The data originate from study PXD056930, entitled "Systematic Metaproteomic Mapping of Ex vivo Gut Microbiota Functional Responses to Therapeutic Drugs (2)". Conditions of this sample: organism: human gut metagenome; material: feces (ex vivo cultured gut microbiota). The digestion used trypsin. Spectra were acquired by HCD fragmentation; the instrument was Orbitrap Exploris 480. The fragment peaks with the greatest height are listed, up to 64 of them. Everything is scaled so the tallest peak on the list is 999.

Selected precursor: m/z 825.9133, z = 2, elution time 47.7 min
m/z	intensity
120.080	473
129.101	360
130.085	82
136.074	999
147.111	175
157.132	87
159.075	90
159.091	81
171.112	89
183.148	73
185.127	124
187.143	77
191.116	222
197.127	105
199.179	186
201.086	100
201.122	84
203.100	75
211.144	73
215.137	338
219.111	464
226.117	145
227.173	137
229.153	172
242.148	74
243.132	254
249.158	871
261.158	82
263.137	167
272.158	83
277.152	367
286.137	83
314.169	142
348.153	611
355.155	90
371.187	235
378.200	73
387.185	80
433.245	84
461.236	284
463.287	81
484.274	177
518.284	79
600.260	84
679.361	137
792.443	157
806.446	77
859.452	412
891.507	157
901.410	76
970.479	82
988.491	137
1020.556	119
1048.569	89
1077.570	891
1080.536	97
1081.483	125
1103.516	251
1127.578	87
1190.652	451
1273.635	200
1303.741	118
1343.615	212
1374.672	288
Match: YITGLDEPMLEELK
Conf.: 0.99
Also possible: n/a
Chemical formula: C74H119N15O25S
Monoisotopic mass: 1649.8222 Da
Cleavages seen: 6 of 13
Observed mass: 1649.812 Da
Order not fixed by the main ion series: Y1-I2, G4-L5, P8-L13
Peak identities:
m/z 136.074: imm. Y
m/z 249.158: a2
m/z 859.452: y7
m/z 277.152: b2
m/z 129.101: y1-H2O
m/z 1374.672: y12
m/z 1103.516: y9
m/z 1273.635: y11
m/z 147.111: y1
m/z 988.491: y8
m/z 272.158: ITG internal
m/z 286.137: GLD internal
m/z 970.479: y8-H2O
m/z 130.085: y1-NH3
m/z 387.185: TGLD internal
m/z 378.200: b3